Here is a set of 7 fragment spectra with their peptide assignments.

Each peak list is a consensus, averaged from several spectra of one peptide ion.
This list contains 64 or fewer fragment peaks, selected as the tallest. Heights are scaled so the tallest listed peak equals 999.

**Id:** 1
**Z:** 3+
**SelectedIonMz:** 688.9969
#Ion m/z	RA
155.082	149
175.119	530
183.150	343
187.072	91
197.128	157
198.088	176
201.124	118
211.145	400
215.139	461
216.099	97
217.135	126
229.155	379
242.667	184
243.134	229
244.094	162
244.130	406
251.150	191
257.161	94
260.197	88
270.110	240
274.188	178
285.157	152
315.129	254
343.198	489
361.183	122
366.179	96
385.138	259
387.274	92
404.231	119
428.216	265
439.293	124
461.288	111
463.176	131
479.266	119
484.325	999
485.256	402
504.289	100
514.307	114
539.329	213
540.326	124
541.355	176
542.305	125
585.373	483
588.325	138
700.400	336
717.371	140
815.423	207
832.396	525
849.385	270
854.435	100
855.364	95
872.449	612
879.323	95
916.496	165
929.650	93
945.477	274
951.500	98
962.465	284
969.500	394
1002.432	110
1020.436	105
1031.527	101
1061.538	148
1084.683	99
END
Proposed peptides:
  (succ)-ELLSQYDFPGDDTPIVR 99%
Modified residues: succinylation on the N-terminus | Backbone bonds with an ion: 9 of 16
Explained peaks: 175.119 (y1+); 242.667 (y4++); 257.161 (y2-NH3+); 270.110 (internal PGD); 274.188 (y2+); 385.138 (internal PGDD); 387.274 (y3+); 428.216 (y8-NH3++); 484.325 (y4+); 485.256 (y9++); 585.373 (y5+); 700.400 (y6+); 815.423 (y7+); 854.435 (y8-H2O+); 872.449 (y8+); 951.500 (y9-H2O+); 969.500 (y9+)

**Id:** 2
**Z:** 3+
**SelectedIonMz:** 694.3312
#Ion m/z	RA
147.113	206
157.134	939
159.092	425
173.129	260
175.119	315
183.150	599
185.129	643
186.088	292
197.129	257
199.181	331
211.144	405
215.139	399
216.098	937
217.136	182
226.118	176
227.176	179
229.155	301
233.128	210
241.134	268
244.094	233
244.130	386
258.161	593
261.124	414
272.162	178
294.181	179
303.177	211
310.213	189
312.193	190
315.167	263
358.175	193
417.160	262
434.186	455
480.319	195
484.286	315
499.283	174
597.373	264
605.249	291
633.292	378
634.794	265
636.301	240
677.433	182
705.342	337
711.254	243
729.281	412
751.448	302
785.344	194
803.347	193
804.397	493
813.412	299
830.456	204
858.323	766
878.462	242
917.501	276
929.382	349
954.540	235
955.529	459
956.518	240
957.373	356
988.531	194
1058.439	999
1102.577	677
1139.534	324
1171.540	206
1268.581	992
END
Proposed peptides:
  ALSQVANEPITVFC(gsh)AGR 99%
Modified residues: glutathionylation on C14 | Backbone bonds with an ion: 10 of 16 | Protein's organism: Escherichia coli
Explained peaks: 157.134 (a2+); 175.119 (y1+); 185.129 (b2+); 272.162 (b3+); 294.181 (internal PIT-H2O); 303.177 (y3+); 312.193 (internal PIT); 315.167 (internal SQV); 499.283 (b5+); 634.794 (y9++); 711.254 (y4+); 813.412 (b8+); 858.323 (y5+); 1058.439 (y7+); 1171.540 (y8+); 1268.581 (y9+)

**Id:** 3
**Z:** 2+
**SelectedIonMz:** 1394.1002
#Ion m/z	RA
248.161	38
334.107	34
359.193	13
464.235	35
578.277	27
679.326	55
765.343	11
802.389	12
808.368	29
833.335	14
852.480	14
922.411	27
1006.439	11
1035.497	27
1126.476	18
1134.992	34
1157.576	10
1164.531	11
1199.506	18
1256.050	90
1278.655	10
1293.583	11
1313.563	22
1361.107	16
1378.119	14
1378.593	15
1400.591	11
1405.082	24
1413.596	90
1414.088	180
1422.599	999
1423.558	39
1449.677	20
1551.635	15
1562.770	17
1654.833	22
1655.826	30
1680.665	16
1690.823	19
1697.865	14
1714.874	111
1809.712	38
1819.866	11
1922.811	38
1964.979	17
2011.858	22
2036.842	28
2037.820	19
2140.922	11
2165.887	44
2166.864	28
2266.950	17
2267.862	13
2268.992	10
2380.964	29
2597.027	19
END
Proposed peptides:
  SMDLEQEC(diox)EQLREELNETNSETK 98%
Modified residues: dioxidation on C8 | Backbone bonds with an ion: 15 of 22 | Protein's organism: Escherichia coli
Explained peaks: 248.161 (y2+); 334.107 (b3+); 359.193 (y3-H2O+); 464.235 (y4+); 578.277 (y5+); 679.326 (y6+); 808.368 (y7+); 833.335 (b7+); 922.411 (y8+); 1035.497 (y9+); 1164.531 (y10+); 1293.583 (y11+); 1449.677 (y12+); 1562.770 (y13+); 1690.823 (y14+); 1819.866 (y15+)

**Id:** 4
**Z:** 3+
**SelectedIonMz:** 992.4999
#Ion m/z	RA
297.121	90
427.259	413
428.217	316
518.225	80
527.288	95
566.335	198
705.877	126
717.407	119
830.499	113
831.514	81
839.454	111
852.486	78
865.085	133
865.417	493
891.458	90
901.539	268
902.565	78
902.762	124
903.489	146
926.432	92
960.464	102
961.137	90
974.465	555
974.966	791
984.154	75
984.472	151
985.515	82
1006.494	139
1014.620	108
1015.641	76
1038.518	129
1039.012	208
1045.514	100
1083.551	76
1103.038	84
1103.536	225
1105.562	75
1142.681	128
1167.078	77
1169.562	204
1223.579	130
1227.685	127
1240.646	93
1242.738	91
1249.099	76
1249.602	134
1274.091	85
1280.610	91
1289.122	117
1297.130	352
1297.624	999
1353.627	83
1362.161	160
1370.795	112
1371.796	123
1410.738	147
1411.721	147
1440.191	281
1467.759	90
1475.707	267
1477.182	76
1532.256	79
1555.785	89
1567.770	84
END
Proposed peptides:
  LAQEKRPDLMIDGPLQ(deam)YDAAVM(ox)ADVAK 85%
Modified residues: deamidation on Q16 and oxidation on M22 | Backbone bonds with an ion: 7 of 26 | Protein's organism: Escherichia coli
Explained peaks: 705.877 (b12++); 839.454 (b15++); 891.458 (y9+); 985.515 (b17++); 1006.494 (y10+); 1105.562 (b20-NH3++); 1169.562 (y11+); 1280.610 (y12-H2O+); 1410.738 (b12+); 1411.721 (y13+); 1467.759 (b13+)

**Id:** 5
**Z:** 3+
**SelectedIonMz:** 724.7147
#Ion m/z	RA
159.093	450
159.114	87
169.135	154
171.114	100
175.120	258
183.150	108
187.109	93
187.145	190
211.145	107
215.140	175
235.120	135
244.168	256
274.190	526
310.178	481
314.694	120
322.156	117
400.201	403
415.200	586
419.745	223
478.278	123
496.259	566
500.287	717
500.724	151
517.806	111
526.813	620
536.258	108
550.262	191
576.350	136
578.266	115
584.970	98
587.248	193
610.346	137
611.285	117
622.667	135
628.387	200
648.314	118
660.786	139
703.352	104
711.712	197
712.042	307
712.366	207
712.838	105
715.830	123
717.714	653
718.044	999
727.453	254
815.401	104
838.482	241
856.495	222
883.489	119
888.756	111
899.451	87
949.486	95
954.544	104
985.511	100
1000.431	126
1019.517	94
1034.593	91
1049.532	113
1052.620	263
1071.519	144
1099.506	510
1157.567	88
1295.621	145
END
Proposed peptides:
  LGDIEY(no2)REVPVEVKPEVR 99%
Modified residues: nitration on Y6 | Backbone bonds with an ion: 9 of 17 | Protein's organism: Escherichia coli
Explained peaks: 171.114 (b2+); 175.120 (y1+); 274.190 (y2+); 314.694 (y5++); 419.745 (y7-H2O++); 500.287 (y4+); 517.806 (y9-H2O++); 526.813 (y9++); 576.350 (y10++); 628.387 (y5+); 727.453 (y6+); 838.482 (y7-H2O+); 856.495 (y7+); 1052.620 (y9+)

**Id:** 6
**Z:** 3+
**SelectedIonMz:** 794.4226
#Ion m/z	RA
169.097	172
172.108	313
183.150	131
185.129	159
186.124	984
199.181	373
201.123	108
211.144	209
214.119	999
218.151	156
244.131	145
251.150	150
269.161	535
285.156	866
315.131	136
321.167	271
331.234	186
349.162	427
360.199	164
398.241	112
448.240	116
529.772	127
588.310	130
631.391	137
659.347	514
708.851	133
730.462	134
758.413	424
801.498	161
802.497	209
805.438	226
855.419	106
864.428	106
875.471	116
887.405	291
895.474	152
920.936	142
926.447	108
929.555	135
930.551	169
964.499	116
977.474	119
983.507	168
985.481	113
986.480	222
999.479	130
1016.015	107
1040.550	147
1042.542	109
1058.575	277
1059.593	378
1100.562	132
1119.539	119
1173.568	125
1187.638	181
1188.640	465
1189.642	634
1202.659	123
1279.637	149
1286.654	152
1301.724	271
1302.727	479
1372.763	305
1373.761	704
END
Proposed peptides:
  LLLSEAC(ac)PLILDYHVALDNAR 90%
Modified residues: acetylation on C7 | Backbone bonds with an ion: 9 of 20 | Protein's organism: Escherichia coli
Explained peaks: 199.181 (a2+); 360.199 (y3+); 448.240 (y8++); 529.772 (y9++); 588.310 (y5+); 659.347 (y6+); 758.413 (y7+); 805.438 (y14++); 895.474 (y8+); 1173.568 (y10+); 1286.654 (y11+)

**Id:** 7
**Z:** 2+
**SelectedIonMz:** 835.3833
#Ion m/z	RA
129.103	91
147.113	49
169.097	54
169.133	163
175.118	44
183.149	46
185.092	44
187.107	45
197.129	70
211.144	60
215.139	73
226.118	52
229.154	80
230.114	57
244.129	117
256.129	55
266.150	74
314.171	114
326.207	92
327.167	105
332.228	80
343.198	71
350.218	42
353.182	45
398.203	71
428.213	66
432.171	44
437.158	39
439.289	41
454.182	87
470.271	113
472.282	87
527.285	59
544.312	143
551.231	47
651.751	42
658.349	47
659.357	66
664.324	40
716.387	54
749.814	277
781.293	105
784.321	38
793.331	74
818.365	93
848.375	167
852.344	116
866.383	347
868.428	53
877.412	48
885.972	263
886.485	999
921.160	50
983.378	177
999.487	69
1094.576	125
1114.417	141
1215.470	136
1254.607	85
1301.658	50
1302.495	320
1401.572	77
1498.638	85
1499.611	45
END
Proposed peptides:
  VSSPVSTM(ox)M(ox)ACPDGKK 90%
Modified residues: oxidation on M8 and oxidation on M9 | Backbone bonds with an ion: 6 of 15 | Protein's organism: Escherichia coli
Explained peaks: 129.103 (y1-H2O+); 147.113 (y1+); 169.097 (b2-H2O+); 187.107 (b2+); 256.129 (b3-H2O+); 332.228 (y3+); 353.182 (b4-H2O+); 470.271 (b5+); 527.285 (y5-NH3+); 544.312 (y5+); 658.349 (b7+); 848.375 (y8-NH3+)

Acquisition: The sample was prepared from Escherichia coli. For these spectra the fragmentation method was HCD.